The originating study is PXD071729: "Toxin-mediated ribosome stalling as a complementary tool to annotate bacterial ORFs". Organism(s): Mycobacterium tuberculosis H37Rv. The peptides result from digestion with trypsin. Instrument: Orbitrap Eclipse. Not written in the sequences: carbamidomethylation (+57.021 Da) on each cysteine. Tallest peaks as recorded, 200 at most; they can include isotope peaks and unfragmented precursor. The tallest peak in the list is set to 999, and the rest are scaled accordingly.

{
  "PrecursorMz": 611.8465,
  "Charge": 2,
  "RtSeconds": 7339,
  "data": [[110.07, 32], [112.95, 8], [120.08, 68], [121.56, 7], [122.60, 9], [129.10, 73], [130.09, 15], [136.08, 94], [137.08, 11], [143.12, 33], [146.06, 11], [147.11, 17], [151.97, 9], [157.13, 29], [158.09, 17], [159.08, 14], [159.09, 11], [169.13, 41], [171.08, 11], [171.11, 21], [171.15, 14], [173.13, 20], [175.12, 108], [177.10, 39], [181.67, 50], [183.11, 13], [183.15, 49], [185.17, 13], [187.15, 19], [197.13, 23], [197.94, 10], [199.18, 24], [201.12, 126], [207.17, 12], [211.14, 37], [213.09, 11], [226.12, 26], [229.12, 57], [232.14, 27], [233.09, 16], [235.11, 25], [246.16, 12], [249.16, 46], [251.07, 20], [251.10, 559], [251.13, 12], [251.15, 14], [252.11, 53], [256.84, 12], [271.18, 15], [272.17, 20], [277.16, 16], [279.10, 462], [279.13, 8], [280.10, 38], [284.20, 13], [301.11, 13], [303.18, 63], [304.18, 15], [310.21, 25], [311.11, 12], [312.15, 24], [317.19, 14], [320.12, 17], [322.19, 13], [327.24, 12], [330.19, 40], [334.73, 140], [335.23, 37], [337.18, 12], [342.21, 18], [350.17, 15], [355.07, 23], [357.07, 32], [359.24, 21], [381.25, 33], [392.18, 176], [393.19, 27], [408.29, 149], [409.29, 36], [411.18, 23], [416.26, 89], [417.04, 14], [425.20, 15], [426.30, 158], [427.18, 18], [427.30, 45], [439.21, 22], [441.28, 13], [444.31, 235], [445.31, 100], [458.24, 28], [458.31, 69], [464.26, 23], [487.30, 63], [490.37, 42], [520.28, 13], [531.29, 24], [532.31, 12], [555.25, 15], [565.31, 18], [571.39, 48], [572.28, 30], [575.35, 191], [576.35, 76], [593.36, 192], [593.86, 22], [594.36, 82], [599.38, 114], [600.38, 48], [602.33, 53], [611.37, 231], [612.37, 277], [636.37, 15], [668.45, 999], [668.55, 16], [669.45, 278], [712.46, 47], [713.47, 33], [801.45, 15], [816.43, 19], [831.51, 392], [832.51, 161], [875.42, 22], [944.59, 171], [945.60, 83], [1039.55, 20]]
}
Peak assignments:
| m/z | ion |
|---|---|
| 136.08 | imm(Y) |
| 137.08 | imm(Y) M+1 |
| 143.12 | internal-VA-28 |
| 158.09 | y1-17 |
| 171.11 | internal-VA |
| 175.12 | y1 |
| 183.15 | internal-PI-28 |
| 211.14 | internal-PI |
| 249.16 | internal-YL-28 |
| 251.10 | a2 |
| 252.11 | a2 M+1 |
| 271.18 | y2-17 |
| 277.16 | internal-YL |
| 279.10 | b2 |
| 280.10 | b2 M+1 |
| 284.20 | internal-IVA |
| 310.21 | internal-PIV |
| 334.73 | y6^2 |
| 335.23 | y6^2 M+1 |
| 342.21 | y3-17 |
| 359.24 | y3 |
| 381.25 | internal-PIVA |
| 392.18 | b3 |
| 393.19 | b3 M+1 |
| 416.26 | y7^2 |
| 441.28 | y4-17 |
| 458.31 | y4 |
| 555.25 | b4 |
| 571.39 | y5 |
| 668.45 | y6 |
| 669.45 | y6 M+1 |
| 831.51 | y7 |
| 832.51 | y7 M+1 |
| 944.59 | y8 |
| 945.60 | y8 M+1 |
Putative IDs: {"DYLYPIVALR": "99%"}
Molecular formula: C59H91N13O15 | Mass error: +2.2 ppm | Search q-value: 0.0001 | Protein: ER-bound oxygenase mpaB/mpaB'/Rubber oxygenase catalytic domain-containing protein (Rv0276, O53682) | Location: 210-219 | Species: Mycobacterium tuberculosis